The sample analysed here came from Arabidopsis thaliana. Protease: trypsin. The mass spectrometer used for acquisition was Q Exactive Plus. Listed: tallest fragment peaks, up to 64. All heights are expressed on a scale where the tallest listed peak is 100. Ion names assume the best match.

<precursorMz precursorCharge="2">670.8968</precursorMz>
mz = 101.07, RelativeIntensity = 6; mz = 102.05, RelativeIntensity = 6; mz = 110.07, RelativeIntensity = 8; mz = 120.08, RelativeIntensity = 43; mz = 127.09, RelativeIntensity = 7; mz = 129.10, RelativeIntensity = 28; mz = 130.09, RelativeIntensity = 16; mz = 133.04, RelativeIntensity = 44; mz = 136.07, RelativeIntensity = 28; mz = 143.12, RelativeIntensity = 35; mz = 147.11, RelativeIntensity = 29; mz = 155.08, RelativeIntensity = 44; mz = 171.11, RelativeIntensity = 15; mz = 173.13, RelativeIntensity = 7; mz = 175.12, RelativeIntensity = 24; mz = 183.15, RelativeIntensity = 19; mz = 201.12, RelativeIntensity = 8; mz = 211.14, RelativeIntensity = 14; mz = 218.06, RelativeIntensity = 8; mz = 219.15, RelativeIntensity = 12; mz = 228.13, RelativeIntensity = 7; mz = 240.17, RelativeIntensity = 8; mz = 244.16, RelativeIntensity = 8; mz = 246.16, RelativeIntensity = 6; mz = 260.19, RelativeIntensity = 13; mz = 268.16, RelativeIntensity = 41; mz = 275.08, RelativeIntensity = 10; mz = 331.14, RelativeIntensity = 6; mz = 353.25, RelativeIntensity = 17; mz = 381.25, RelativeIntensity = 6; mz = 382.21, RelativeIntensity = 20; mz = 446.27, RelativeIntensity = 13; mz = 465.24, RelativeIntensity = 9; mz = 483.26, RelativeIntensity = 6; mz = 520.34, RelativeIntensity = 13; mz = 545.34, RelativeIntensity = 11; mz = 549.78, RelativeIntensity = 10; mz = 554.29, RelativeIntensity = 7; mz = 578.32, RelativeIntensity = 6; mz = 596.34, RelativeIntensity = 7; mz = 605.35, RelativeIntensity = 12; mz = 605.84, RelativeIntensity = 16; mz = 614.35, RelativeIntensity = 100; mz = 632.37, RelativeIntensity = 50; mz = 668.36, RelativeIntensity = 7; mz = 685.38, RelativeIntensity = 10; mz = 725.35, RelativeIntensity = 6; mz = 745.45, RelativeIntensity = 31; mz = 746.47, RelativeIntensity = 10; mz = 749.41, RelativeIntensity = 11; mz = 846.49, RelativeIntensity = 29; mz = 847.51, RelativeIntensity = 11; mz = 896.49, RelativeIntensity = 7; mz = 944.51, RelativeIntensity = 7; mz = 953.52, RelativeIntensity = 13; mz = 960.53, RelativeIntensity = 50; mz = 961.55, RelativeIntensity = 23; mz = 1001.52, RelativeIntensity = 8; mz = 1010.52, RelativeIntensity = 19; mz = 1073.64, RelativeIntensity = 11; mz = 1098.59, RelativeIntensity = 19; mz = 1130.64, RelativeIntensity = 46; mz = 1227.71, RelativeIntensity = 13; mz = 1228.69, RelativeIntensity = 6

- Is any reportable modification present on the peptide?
  No, nothing to report.

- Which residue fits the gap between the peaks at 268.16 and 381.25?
  Observed difference: 113.09. Matching residue: leucine or isoleucine (L/I). Residue mass: 113.08.

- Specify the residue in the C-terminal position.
  R = arginine.

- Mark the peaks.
  127.09 -> internal PG-CO; 143.12 -> internal GL-CO; 155.08 -> internal PG; 171.11 -> internal GL; 173.13 -> internal LS-CO; 175.12 -> y1; 183.15 -> a2; 201.12 -> internal LS; 211.14 -> b2; 228.13 -> internal LN; 240.17 -> a3; 246.16 -> y2; 268.16 -> b3; 353.25 -> a4; 381.25 -> b4; 382.21 -> internal PGLN; 446.27 -> y4; 545.34 -> y5; 578.32 -> b6-H2O; 596.34 -> b6; 605.35 -> y12-H2O²⁺; 605.84 -> y12-NH3²⁺; 614.35 -> y12²⁺; 632.37 -> y6; 745.45 -> y7; 846.49 -> y8; 960.53 -> y9; 1073.64 -> y10; 1130.64 -> y11; 1227.71 -> y12

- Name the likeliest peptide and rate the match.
  IPGLNTLSVSLAR
Match probability: 99%
Not ruled out: none in contention

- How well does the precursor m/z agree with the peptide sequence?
  Computed m/z 670.8985, giving -2.5 ppm error.

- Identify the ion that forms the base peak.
  What appears at m/z 614.35 is y12²⁺, namely the last 12 residues (PGLNTLSVSLAR), charge 2+.

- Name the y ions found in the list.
  y1, y2, y4, y5, y6, y7, y8, y9, y10, y11 and y12.